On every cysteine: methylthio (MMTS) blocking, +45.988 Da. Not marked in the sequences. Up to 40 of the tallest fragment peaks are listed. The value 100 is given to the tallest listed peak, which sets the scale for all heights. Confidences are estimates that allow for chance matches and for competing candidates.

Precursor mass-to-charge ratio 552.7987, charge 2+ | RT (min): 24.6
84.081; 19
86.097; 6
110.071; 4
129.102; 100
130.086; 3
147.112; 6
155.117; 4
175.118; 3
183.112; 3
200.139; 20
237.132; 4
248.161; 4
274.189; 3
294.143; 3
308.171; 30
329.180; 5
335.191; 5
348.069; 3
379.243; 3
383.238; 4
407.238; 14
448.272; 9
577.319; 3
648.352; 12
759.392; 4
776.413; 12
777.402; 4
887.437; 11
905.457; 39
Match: AKEQAELSTK
Probability correct: 99%
Modifications: none; Precursor error: +0.5 ppm; Share of listed intensity explained: 77%; Backbone bonds with an ion: 8 of 9; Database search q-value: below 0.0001; Protein's organism: Saccharomyces cerevisiae; Measured neutral mass: 1103.583 Da; Stretches of unproven order: A1-K2
Peak annotations: 84.08 imm(K-NH3), 86.10 imm(L/I), 129.10 y1-H2O, 130.09 y1-NH3, 147.11 y1, 183.11 b2-NH3, 200.14 b2, 248.16 y2, 329.18 b3, 335.19 y3, 448.27 y4, 577.32 y5, 648.35 y6, 759.39 y7-NH3, 776.41 y7, 887.44 y8-H2O, 905.46 y8

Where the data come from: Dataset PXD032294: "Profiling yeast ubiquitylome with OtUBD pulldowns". Species sampled: Saccharomyces cerevisiae. The sample: material: whole cell lysate, affinity pulldown eluate; medium: YPD; time: mid-exponential phase. The protease here was trypsin. The data come from Q Exactive.